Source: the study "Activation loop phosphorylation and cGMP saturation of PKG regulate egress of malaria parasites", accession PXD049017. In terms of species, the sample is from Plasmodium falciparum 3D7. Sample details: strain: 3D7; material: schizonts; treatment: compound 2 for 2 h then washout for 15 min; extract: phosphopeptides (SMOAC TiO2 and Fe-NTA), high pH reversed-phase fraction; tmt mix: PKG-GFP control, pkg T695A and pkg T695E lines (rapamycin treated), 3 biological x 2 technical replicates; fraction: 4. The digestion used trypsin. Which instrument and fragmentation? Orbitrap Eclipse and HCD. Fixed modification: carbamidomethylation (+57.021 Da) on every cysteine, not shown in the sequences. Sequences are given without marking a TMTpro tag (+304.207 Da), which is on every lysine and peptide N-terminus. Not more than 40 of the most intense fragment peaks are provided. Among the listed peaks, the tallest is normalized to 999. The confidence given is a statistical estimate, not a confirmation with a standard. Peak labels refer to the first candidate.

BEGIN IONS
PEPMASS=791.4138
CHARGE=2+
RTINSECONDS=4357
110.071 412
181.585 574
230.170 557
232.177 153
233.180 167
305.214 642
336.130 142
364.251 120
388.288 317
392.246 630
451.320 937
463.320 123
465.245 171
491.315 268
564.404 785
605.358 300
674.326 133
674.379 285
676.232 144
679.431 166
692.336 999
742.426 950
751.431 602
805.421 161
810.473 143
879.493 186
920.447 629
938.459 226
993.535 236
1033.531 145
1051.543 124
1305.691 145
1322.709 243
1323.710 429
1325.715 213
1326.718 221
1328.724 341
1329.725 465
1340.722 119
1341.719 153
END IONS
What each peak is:
* 305.21 = whole tag
* 364.25 = a1
* 392.25 = b1
* 451.32 = y1
* 463.32 = a2
* 491.32 = b2
* 564.40 = y2
* 605.36 = b3
* 674.38 = b4-H3PO4
* 679.43 = y3
* 742.43 = precursor-H3PO4++
* 805.42 = b5-H3PO4
* 810.47 = y4
* 879.49 = y5-H3PO4
* 920.45 = b6-H3PO4
* 993.54 = y6-H3PO4
* 1033.53 = b7-H3PO4
Best candidate: SVNS[Phospho]MDIK, probability 99%
Calculated monoisotopic mass: 1580.8130 Da
Precursor mass error: +0.0 ppm
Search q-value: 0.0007
Protein match: Uncharacterized protein (PF3D7_1014900, Q8IJP6)
Order taken from the database: none